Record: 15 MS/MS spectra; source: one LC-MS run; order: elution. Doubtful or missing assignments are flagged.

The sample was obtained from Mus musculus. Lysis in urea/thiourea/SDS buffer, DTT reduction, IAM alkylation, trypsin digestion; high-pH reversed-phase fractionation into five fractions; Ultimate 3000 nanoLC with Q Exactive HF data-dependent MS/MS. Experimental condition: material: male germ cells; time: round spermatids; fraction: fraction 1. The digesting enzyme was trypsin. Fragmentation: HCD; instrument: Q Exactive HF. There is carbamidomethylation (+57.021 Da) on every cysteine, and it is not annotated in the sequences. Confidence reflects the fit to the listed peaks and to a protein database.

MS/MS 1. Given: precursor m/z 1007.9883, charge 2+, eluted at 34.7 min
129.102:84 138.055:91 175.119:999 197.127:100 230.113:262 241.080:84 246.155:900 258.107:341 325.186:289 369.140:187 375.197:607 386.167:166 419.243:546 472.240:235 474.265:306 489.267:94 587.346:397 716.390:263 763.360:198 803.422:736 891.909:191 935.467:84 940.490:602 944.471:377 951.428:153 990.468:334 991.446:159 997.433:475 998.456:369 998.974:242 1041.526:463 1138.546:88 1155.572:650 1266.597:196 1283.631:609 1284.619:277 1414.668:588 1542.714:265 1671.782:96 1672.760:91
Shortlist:
* LTQEQMQNTHSELVEAR with an M+1 precursor | confident
PTMs: none
Formula: C82H136N26O31S
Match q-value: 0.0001
Source protein: Coiled-coil domain-containing protein 18 (Ccdc18, Q640L5)
Protein's organism: Mus musculus
Assigned peaks: 175.12 y1, 197.13 b2-18, 230.11 internal TQ, 246.16 y2, 258.11 internal QE, 325.19 b3-18, 375.20 y3, 386.17 internal QEQ, 472.24 b4, 474.27 y4, 587.35 y5, 716.39 y6, 763.36 y13-17^2, 803.42 y7, 891.91 y15-17^2, 940.49 y8, 998.97 precursor-17^2, 1041.53 y9, 1138.55 y10-17, 1155.57 y10, 1266.60 y11-17, 1283.63 y11, 1414.67 y12, 1542.71 y13, 1671.78 y14

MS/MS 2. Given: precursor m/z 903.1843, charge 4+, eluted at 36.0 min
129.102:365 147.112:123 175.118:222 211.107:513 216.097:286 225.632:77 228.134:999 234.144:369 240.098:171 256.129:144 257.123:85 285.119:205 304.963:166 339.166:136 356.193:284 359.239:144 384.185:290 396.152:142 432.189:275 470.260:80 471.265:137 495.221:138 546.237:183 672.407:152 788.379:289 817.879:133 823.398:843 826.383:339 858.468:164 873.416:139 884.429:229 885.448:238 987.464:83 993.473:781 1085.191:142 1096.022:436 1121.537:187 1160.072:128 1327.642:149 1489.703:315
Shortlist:
* VQQSSVPSASTSEKPVLDDQRPSASCSQSSLESK with an M+3 precursor | possible
Assigned peaks: 129.10 y1-18, 147.11 y1, 211.11 b2-17, 216.10 internal QS, 228.13 b2, 234.14 y2, 256.13 internal PSA, 257.12 internal QQ, 339.17 b3-17, 356.19 b3, 817.88 y15-17^2, 826.38 y15^2, 993.47 y28^3, 1096.02 y20^2, 1160.07 y21^2, 1489.70 y28^2

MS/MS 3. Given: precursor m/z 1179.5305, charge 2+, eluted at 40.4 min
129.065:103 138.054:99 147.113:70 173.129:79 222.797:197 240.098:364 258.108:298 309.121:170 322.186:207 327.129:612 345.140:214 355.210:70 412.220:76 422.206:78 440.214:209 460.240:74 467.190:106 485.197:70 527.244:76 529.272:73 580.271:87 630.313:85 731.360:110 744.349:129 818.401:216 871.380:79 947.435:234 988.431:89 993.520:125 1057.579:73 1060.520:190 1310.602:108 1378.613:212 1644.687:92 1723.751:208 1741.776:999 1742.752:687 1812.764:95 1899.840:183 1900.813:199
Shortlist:
* EQSISAPSSCSYLESTTSSHAK with an M+1 precursor | confident
PTMs: only the fixed ones
Formula: C96H153N27O40S
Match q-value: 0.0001
Source protein: WD repeat-containing protein 62 (Wdr62, Q3U3T8)
Protein's organism: Mus musculus
Assigned peaks: 147.11 y1, 240.10 b2-18, 258.11 b2, 327.13 b3-18, 345.14 b3, 355.21 y3, 440.21 b4-18, 527.24 b5-18, 529.27 y5, 630.31 y6, 731.36 y7, 818.40 y8, 871.38 y16^2, 947.44 y9, 1060.52 y10, 1310.60 y12, 1644.69 y15, 1723.75 y16-18, 1741.78 y16, 1899.84 y18

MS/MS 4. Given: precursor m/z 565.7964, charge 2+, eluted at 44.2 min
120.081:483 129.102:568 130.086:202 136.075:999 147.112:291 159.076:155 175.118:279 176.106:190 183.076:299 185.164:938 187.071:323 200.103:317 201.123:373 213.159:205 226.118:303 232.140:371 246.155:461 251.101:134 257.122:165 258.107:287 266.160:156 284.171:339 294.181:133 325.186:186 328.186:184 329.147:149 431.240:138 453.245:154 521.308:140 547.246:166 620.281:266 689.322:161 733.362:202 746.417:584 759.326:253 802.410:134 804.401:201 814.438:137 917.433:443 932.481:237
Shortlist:
* LVDIEEFHK with an M+1 precursor | confident
PTMs: none
Formula: C52H80N12O16
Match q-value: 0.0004
Source protein: Dynein axonemal heavy chain 7 (Dnah7c, A0A087WR13)
Protein's organism: Mus musculus
Assigned peaks: 120.08 imm F, 129.10 y1-18, 130.09 y1-17, 147.11 y1, 185.16 a2, 213.16 b2, 266.16 y2-18, 284.17 y2, 328.19 b3, 431.24 y3, 689.32 y5, 802.41 y6, 917.43 y7

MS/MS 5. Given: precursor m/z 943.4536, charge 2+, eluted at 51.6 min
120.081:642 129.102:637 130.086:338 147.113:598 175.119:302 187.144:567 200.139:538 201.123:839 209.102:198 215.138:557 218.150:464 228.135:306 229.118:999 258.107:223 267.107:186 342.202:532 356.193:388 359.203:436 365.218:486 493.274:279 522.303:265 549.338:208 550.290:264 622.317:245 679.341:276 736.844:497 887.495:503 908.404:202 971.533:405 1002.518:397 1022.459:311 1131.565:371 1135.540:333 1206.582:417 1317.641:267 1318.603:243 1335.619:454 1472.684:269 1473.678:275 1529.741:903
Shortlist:
* DILAHENDNLQEQFAK with an M+1 precursor | confident
PTMs: none
Formula: C81H125N23O29
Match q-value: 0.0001
Source protein: Testis-specific gene 10 protein (Tsga10, Q6NY15)
Protein's organism: Mus musculus
Assigned peaks: 120.08 imm F, 129.10 y1-18, 130.09 y1-17, 147.11 y1, 200.14 y2-18, 201.12 a2, 209.10 internal AH, 218.15 y2, 228.14 internal NL, 229.12 b2, 258.11 internal QE, 267.11 internal HE, 342.20 b3, 356.19 internal NLQ, 365.22 y3, 493.27 y4, 522.30 a5, 550.29 b5, 622.32 y5, 679.34 b6, 736.84 y12^2, 908.40 b8, 1022.46 b9, 1135.54 b10, 1206.58 y10, 1318.60 y11-17, 1335.62 y11, 1472.68 y12, 1473.68 y12 iso1

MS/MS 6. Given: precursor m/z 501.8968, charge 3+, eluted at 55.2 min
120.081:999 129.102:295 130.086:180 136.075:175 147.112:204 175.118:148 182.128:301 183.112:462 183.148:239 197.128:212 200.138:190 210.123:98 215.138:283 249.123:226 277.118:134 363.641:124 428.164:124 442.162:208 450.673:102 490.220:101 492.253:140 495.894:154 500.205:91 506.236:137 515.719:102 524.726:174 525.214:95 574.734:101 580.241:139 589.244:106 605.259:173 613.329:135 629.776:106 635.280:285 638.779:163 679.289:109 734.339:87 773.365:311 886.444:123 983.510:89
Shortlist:
* QVVEGGYEVLNMK and a calcium ion in place of two protons (+37.947 Da), position not fixed by the fragments | possible
Assigned peaks: 129.10 y1-18, 130.09 y1-17, 136.08 imm Y, 147.11 y1, 200.14 a2, 210.12 b2-18, 495.89 precursor-18^3, 515.72 y9-18^2, 524.73 y9^2, 580.24 y10-18^2, 589.24 y10^2, 629.78 y11-18^2, 638.78 y11^2

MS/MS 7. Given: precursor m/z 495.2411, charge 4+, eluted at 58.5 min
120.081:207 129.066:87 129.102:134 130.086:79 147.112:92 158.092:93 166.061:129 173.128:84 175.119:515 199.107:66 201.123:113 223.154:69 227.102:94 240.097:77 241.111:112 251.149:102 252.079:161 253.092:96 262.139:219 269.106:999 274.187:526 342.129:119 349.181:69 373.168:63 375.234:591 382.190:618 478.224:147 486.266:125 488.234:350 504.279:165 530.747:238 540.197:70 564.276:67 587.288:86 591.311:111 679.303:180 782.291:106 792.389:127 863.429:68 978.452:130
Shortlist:
* MHLPESLHDLADNETVR with an M+1 precursor | confident
PTMs: none
Formula: C83H133N25O29S
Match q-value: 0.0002
Source protein: Synaptogyrin-4 (Syngr4, Q9Z1L2)
Protein's organism: Mus musculus
Assigned peaks: 158.09 y1-17, 173.13 internal SL-28, 175.12 y1, 199.11 internal PE-28, 201.12 internal SL, 223.15 internal HL-28, 227.10 internal PE, 241.11 a2, 251.15 internal HL, 253.09 internal HD, 269.11 b2, 274.19 y2, 375.23 y3, 382.19 b3, 486.27 y4-18, 504.28 y4, 530.75 b9^2, 564.28 internal PESLH, 587.29 b10^2, 679.30 internal PESLHD

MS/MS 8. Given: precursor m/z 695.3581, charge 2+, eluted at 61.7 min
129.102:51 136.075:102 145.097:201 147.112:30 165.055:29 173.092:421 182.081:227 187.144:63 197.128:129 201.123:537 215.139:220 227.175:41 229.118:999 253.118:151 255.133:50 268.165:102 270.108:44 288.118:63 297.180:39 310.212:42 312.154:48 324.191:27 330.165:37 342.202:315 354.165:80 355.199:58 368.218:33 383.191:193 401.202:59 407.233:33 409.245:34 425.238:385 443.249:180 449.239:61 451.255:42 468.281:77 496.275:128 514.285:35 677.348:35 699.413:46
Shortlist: no confident match

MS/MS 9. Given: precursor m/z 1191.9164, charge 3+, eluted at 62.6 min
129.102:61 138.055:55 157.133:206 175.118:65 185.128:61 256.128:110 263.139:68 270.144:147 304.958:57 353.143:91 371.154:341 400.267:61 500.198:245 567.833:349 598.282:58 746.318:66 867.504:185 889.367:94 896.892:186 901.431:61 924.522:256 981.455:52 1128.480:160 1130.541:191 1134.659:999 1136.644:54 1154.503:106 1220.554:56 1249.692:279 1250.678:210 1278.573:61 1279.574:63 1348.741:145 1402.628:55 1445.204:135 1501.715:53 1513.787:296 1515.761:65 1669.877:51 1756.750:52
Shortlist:
* ALPGTDEPYESSGNKEIDASYVDPLGPQIERPK with an M+1 precursor | probable
PTMs: none
Formula: C156H242N40O56
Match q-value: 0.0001
Source protein: Intraflagellar transport protein 88 homolog (Ift88, Q61371)
Protein's organism: Mus musculus
Assigned peaks: 129.10 y1-18, 157.13 a2, 185.13 b2, 256.13 internal PGT, 263.14 internal YV, 371.15 internal PGTD, 400.27 y3, 500.20 internal PGTDE, 567.83 y10^2, 867.50 y7, 924.52 y8, 1134.66 y10, 1249.69 y11, 1348.74 y12, 1445.20 y26^2, 1669.88 y15

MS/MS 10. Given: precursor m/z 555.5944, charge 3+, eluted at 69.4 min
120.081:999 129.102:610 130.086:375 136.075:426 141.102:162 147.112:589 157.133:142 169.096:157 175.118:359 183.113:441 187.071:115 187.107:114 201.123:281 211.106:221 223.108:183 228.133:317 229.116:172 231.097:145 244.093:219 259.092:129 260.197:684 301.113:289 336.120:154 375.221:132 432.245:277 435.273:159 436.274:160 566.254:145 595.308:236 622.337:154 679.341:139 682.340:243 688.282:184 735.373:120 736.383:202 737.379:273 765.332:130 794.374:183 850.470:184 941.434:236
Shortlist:
* LNEGVVEFASYGDLK with an aluminium ion in place of three protons (+23.958 Da); the site is not settled | probable
Source protein: Serine/arginine-rich splicing factor 5 (Srsf5, O35326)
Protein's organism: Mus musculus
Assigned peaks: 120.08 imm F, 129.10 y1-18, 130.09 y1-17, 136.08 imm Y, 147.11 y1, 201.12 internal VE-28, 211.11 b2-17, 228.13 b2, 229.12 internal VE, 260.20 y2, 336.12 internal YGD, 375.22 y3, 432.25 y4, 595.31 y5, 682.34 y6, 735.37 y7-18, 765.33 b7

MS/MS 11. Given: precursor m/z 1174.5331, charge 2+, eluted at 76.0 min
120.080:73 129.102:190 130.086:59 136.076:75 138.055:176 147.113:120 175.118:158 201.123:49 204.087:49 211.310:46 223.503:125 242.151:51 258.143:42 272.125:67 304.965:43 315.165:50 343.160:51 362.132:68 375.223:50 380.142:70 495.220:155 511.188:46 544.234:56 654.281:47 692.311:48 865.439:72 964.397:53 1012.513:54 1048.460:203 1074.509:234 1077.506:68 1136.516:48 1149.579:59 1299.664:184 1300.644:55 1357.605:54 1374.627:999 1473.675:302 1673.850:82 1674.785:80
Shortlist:
* YSEMYSIVPAEIGSQVEECR with an M+1 precursor | probable
PTMs: only the fixed ones
Formula: C100H155N25O36S2
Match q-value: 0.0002
Source protein: Nesprin-2 (Syne2, Q6ZWQ0)
Protein's organism: Mus musculus
Assigned peaks: 136.08 imm Y, 175.12 y1, 201.12 internal SI, 258.14 internal IGS, 315.17 internal SQV, 362.13 b3-18, 380.14 b3, 511.19 b4, 692.31 y5, 964.40 y8, 1077.51 y9, 1357.61 y12-17, 1374.63 y12, 1473.68 y13, 1673.85 y15

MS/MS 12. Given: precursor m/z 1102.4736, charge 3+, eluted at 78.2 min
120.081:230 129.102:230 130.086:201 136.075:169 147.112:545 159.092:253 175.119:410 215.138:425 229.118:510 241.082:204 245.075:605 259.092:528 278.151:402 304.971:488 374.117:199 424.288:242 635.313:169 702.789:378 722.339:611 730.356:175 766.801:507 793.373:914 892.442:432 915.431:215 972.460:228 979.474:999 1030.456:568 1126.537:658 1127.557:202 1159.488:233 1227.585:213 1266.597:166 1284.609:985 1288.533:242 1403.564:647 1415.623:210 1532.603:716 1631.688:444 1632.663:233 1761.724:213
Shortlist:
* ELTDRNWDEEDEVEEMGTFSVASEEVMK with an M+1 precursor | confident
PTMs: none
Formula: C138H210N34O56S2
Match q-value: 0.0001
Source protein: Nuclear pore complex protein Nup50 (Nup50, Q9JIH2)
Protein's organism: Mus musculus
Assigned peaks: 120.08 imm F, 129.10 y1-18, 130.09 y1-17, 147.11 y1, 159.09 imm W, 215.14 a2, 229.12 internal EV, 241.08 internal EE-18, 245.08 internal DE, 259.09 internal EE, 278.15 y2, 374.12 internal DEE, 635.31 y5, 722.34 y6, 766.80 b12^2, 793.37 y7, 892.44 y8, 915.43 b7, 979.47 y9, 1030.46 b8, 1126.54 y10, 1159.49 b9, 1227.59 y11, 1266.60 y12-18, 1284.61 y12, 1288.53 b10, 1403.56 b11, 1532.60 b12, 1631.69 b13

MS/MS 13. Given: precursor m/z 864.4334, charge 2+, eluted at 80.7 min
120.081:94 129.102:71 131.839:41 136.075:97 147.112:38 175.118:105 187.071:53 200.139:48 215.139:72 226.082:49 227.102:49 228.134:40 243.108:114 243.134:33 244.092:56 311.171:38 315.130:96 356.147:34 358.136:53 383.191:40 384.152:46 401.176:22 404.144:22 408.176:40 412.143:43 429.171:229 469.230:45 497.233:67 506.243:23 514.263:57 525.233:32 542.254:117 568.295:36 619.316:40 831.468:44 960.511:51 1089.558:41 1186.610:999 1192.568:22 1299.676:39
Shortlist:
* AN[+0.9840]QNIPEELVLMAER | confident
PTMs: deamidation on N2
Formula: C73H122N20O26S
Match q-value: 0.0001
Source protein: RNA helicase (Ddx43, D3Z6P9)
Protein's organism: Mus musculus
Assigned peaks: 175.12 y1, 187.07 b2, 200.14 internal NI-28, 215.14 internal EL-28, 227.10 internal PE, 228.13 internal NI, 243.11 internal QN, 243.13 internal EL, 244.09 internal N[+0.9840]Q, 315.13 b3, 356.15 internal PEE, 358.14 internal N[+0.9840]QN, 401.18 a4, 412.14 b4-17, 429.17 b4, 469.23 internal IPEE, 506.24 y4, 514.26 a5, 525.23 b5-17, 542.25 b5, 568.30 internal PEELV, 619.32 y5, 831.47 y7, 960.51 y8, 1089.56 y9, 1186.61 y10, 1299.68 y11

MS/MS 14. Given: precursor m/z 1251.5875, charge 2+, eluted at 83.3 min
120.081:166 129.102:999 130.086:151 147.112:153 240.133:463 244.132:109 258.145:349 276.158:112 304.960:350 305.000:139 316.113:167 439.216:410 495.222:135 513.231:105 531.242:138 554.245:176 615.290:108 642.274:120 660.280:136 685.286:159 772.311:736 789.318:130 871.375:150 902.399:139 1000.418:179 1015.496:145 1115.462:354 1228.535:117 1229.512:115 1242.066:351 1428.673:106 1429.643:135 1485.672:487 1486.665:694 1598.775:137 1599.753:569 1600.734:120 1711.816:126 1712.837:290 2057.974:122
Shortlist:
* EGEKSEELLGSLIDEVSMDYEK with an M+2 precursor | confident
PTMs: none
Formula: C106H170N24O43S
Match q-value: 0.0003
Source protein: Dynein axonemal heavy chain 12 (Dnah12, Q3V0Q1)
Protein's organism: Mus musculus
Assigned peaks: 129.10 y1-18, 130.09 y1-17, 147.11 y1, 258.15 y2-18, 276.16 y2, 316.11 b3, 439.22 y3, 513.23 b5-18, 531.24 b5, 554.25 y4, 642.27 b6-18, 660.28 b6, 685.29 y5, 772.31 y6, 789.32 b7, 871.38 y7, 902.40 b8, 1000.42 y8, 1015.50 b9, 1115.46 y9, 1228.54 y10, 1242.07 precursor-17^2, 1428.67 y12, 1485.67 y13, 1486.67 y13 iso1, 1598.78 y14, 1711.82 y15

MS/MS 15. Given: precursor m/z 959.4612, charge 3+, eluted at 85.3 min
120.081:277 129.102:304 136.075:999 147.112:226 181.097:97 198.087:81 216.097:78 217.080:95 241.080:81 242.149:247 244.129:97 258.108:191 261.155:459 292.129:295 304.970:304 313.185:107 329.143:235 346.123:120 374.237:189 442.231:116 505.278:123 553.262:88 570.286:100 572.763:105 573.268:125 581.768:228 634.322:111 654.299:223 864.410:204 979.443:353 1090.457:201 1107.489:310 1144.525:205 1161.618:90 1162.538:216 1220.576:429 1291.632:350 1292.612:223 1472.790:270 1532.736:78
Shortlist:
* QEALQTEFNTYQLALQDTEEM[+15.9949]LNK with an M+3 precursor | probable
PTMs: oxidation on M21
Formula: C123H193N31O46S
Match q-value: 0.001
Source protein: Coiled-coil domain-containing protein 40 (Ccdc40, Q8BI79)
Protein's organism: Mus musculus
Assigned peaks: 120.08 imm F, 129.10 y1-18, 136.08 imm Y, 147.11 y1, 198.09 internal NT-18, 216.10 internal NT, 217.08 internal DT, 241.08 b2-17, 242.15 internal LQ, 244.13 y2-17, 258.11 b2, 261.16 y2, 292.13 internal YQ, 313.19 internal ALQ, 329.14 b3, 346.12 internal DTE, 374.24 y3, 442.23 b4, 553.26 b5-17, 570.29 b5, 654.30 y11^2, 1144.53 b10-18, 1162.54 b10